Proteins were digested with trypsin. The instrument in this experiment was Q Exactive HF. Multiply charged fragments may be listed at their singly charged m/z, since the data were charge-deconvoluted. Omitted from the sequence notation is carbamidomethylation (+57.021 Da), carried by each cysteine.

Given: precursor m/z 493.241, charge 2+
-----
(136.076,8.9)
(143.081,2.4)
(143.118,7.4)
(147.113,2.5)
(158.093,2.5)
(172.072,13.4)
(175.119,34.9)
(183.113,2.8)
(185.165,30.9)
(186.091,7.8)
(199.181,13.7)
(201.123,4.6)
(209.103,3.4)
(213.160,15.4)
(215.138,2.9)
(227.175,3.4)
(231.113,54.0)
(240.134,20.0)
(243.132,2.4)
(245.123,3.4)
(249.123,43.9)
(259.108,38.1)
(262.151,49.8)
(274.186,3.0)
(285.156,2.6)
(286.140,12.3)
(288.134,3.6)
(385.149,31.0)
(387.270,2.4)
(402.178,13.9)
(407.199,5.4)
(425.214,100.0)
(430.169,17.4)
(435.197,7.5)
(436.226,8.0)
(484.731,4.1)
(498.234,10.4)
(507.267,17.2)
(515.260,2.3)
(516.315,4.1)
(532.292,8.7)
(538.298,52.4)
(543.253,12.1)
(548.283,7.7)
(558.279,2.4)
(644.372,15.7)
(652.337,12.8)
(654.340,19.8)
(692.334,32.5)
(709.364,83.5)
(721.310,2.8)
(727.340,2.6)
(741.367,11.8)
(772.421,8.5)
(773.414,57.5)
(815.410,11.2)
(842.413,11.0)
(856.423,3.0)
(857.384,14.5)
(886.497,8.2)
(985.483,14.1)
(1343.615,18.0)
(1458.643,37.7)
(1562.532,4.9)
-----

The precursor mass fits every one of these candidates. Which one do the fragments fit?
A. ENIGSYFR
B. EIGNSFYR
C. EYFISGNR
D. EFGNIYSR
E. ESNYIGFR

Selected: D, EFGNIYSR.

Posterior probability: 99%
Peaks accounted for:
Imm-Y 136.076
y1-NH3 158.093
internal GN 172.072
y1 175.119
y2-NH3 245.123
a2 249.123
b2-H2O 259.108
y2 262.151
internal GNI 285.156
y3-H2O 407.199
y3 425.214
b4-H2O 430.169
precursor-NH3^2+ 484.731
y4 538.298
b5-H2O 543.253
y5 652.337
y6-NH3 692.334
y6 709.364
y7 856.423